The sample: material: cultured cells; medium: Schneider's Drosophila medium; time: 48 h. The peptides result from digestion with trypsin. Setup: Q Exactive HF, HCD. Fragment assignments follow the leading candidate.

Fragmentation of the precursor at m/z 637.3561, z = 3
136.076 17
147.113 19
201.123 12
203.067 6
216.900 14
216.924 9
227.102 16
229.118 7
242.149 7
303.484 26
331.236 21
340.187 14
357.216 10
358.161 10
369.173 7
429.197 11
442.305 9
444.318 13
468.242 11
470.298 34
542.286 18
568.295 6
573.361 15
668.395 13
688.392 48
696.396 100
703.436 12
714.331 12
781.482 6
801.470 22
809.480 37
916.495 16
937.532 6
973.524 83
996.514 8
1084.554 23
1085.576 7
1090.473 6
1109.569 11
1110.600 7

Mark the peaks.
y1+ +K 147.113 | y3+ +AI 331.236 | y4+ +I 444.318 | y5+ +E 573.361 | y6+ +D 688.392 | y7+ +I 801.470 | y8+ +D 916.495 | y9+ +G 973.524 | b3+ +KID 357.216 | b4+ +L 470.298 | b6+ +PE 696.396 | b7+ +L 809.480 | b8+ +Q 937.532 | b10+ +GD 1109.569 | y10-NH3+ 1084.554 | y10-H2O++ 542.286 | b3-NH3+ 340.187 | a4+ 442.305 | a6+ 668.395 | a7+ 781.482 | int. ID-CO 201.123 | int. PE 227.102 | int. ID 229.118 | int. LQ 242.149 | int. IDE 358.161 | int. DEIA 429.197

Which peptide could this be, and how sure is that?
1) KIDLPELQGDIDEIAIK: high, 99%